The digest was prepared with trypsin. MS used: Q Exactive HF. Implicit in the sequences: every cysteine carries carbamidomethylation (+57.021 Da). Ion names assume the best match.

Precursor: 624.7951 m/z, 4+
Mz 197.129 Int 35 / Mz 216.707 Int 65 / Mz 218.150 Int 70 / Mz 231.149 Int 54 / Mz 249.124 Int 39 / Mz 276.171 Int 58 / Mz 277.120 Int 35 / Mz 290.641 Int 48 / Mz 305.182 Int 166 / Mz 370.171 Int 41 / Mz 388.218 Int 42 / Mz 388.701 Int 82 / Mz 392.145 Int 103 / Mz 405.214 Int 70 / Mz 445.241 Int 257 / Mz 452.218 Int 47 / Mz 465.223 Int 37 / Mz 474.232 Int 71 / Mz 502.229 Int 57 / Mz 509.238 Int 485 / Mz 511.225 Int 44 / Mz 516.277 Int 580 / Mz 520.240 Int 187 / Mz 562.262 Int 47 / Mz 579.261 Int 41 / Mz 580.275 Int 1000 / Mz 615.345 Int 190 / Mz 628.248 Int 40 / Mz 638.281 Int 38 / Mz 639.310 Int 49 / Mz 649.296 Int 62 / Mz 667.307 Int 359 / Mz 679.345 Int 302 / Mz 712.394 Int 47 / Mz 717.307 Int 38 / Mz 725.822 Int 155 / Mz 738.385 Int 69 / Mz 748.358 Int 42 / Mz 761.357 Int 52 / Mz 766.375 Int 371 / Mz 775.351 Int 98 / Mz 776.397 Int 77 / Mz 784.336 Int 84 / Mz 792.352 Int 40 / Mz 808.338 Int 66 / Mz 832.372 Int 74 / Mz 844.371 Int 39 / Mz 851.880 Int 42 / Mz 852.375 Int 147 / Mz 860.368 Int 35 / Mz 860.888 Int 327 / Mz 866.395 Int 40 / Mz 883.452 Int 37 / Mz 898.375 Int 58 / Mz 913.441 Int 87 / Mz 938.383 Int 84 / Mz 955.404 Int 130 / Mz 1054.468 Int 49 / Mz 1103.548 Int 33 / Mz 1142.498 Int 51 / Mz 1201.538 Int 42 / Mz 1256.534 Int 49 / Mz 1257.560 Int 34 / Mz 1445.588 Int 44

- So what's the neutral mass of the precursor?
  From (m/z − 1.00728) × 4 we get 2495.151 Da.

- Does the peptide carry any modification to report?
  Yes, specifically oxidation on M20.

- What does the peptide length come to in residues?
  23 residues in total.

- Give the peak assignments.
  197.129 [PV internal] | 218.150 [y_2] | 249.124 [FE-CO internal] | 276.171 [b_2] | 277.120 [FE internal] | 290.641 [y_6++] | 305.182 [y_3] | 388.218 [y_4-CH4SO] | 388.701 [y_8++] | 392.145 [FED internal] | 405.214 [b_3] | 445.241 [y_5-CH4SO] | 452.218 [y_4] | 465.223 [y_10-H2O++] | 474.232 [y_10++] | 502.229 [b_4-H2O] | 509.238 [y_5] | 516.277 [y_6-CH4SO] | 520.240 [b_4] | 562.262 [y_6-H2O] | 580.275 [y_6] | 615.345 [y_7-CH4SO] | 639.310 [a_5] | 649.296 [b_5-H2O] | 667.307 [b_5] | 679.345 [y_7] | 712.394 [y_8-CH4SO] | 717.307 [b_12-NH3++] | 725.822 [b_12++] | 738.385 [a_6] | 748.358 [b_6-H2O] | 766.375 [b_6] | 775.351 [b_13++] | 776.397 [y_8] | 832.372 [b_14++] | 851.880 [b_15-H2O++] | 852.375 [b_15-NH3++] | 860.888 [b_15++] | 913.441 [b_7] | 1103.548 [y_12]

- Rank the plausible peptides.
  KFEDFVFNDNHGVNGPVAGM[Oxidation]SAK (prob. 99%)

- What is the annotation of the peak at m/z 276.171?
  The peak at m/z 276.171 is the ion b_2, which here means the first 2 residues (KF), charge 1+.

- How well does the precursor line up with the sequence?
  The theoretical value, m/z 624.7958, yields a relative error of -1.1 ppm.